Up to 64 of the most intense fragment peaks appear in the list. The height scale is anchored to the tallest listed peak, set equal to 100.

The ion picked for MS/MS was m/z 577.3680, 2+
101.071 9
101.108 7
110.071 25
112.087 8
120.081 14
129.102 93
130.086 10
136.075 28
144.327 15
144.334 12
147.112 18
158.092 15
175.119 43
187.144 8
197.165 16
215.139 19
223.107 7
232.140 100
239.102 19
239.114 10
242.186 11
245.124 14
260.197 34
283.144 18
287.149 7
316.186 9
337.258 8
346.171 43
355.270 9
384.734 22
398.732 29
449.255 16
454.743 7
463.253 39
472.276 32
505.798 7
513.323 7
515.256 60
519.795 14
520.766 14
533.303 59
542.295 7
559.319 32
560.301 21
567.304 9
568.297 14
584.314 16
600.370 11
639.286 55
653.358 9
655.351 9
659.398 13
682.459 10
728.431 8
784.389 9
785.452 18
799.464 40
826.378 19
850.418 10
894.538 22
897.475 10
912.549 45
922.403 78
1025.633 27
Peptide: KLIAQKPDLK (confidence 99%)
Modifications: none
Theoretical neutral mass: 1152.7230 Da
Explained intensity: 28%
Backbone bonds with an ion: 8 of 9
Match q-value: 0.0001
Source protein: N6-Methyl-AMP deaminase (MAPDA, Q6DHV7)
Protein positions: 38-47
Measured neutral mass: 1152.721 Da
Peaks accounted for: imm. Q (101.071); a1 (101.108); y1-H2O (129.102); y1-NH3 (130.086); y1 (147.112); b2 (242.186); y2 (260.197); b3-H2O (337.258); b3 (355.270); y4 (472.276); y9²⁺ (513.323); y5 (600.370); b6 (682.459); y6 (728.431); y7 (799.464); b8 (894.538); y8 (912.549); y9 (1025.633)

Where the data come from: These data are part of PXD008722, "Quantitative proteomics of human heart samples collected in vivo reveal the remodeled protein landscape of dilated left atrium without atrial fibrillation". Material from Homo sapiens was analysed. The sample: material: right atrium biopsy; clinical group: mitral valve regurgitation; fraction: 12. Proteins were digested with trypsin. Mass spectrometer: Q Exactive. Fragmentation method: HCD.